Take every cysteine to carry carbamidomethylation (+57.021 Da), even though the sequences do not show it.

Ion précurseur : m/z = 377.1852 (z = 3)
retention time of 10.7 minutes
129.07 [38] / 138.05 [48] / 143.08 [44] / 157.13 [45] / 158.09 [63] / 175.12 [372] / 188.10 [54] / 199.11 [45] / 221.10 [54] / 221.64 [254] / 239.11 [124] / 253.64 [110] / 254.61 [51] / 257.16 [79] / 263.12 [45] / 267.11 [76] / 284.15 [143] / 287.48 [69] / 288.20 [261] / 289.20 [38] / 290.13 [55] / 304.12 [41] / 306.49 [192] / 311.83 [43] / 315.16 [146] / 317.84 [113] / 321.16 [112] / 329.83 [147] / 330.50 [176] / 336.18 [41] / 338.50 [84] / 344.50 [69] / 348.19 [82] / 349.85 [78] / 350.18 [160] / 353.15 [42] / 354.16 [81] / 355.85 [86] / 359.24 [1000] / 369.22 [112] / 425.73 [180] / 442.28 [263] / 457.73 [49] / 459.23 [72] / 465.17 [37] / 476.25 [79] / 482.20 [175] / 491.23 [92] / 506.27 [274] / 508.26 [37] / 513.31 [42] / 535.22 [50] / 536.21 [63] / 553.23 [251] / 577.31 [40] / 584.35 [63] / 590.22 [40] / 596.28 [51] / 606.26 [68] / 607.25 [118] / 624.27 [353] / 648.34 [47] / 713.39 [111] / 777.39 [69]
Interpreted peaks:
359.24,y3
175.12,y1
624.27,b6
506.27,y4
442.28,y4-64
288.20,y2
221.64,y4-64^2
553.23,b5
425.73,y8-64^2
482.20,b4
239.11,int(TH)
607.25,b6-17
713.39,y7-64
253.64,y4^2
355.85,precursor-64^3
267.11,int(HE)
777.39,y7
606.26,b6-18
536.21,b5-17
584.35,y6-64
158.09,y1-17
188.10,a2
221.10,int(TH-18)
596.28,a6
535.22,b5-18
457.73,y8^2
648.34,y6
143.08,int(AA)
353.15,b3
513.31,y5-64
304.12,b6-17^2
577.31,y5
465.17,b4-17
Likeliest peptide: NTHEAAM[Oxidation]ALR
Probability: 0.99
Could also be: n/a
Molecular formula: C45H76N16O16S
Monoisotopic mass: 1128.5346 Da
Cleavages seen: 8 of 9
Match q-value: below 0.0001
From protein: Large ribosomal subunit protein uL22 (rpl-17, Q9BL19)
Protein positions: 30-39
Species: Caenorhabditis elegans
Precursor neutral mass: 1128.534 Da
Order not fixed by the main ion series: N1-T2

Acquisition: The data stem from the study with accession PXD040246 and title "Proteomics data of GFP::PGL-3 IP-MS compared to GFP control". The origin of the sample is Caenorhabditis elegans. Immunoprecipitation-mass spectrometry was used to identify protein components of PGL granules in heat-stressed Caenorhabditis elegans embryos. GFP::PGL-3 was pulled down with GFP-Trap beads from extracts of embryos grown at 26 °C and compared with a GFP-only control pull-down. The proteins had been digested by trypsin. Instrument = Orbitrap Exploris 480; fragmentation = HCD.